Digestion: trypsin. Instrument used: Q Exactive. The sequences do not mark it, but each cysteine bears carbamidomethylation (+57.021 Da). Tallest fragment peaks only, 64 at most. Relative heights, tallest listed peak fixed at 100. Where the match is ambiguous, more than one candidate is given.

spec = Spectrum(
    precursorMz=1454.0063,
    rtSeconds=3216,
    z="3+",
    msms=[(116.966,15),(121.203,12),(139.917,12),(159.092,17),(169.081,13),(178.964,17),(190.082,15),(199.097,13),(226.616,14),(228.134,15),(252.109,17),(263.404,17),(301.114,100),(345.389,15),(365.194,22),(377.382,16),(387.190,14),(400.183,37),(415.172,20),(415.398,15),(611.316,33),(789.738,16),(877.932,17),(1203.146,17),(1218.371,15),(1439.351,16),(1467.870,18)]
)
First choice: GDQVWLQVYEGENHN(deam)GVYADNVNDSTFTGFLLYHNIVE at M+2 (prob. 0.35); alternatively GDQVWLQVYEGENHNGVYADN(deam)VNDSTFTGFLLYHNIVE at M+2 (prob. 0.05); alternatively GDQVWLQVYEGEN(deam)HNGVYADNVNDSTFTGFLLYHNIVE at M+2 (prob. 0.05); alternatively GDQVWLQVYEGENHNGVYADNVN(deam)DSTFTGFLLYHNIVE at M+2 (prob. 0.05)
Interpreted peaks (top candidate): 301.11 -> b3; 400.18 -> b4; 611.32 -> y5; 365.19 -> int. HNI; 415.17 -> int. YHN; 159.09 -> W immonium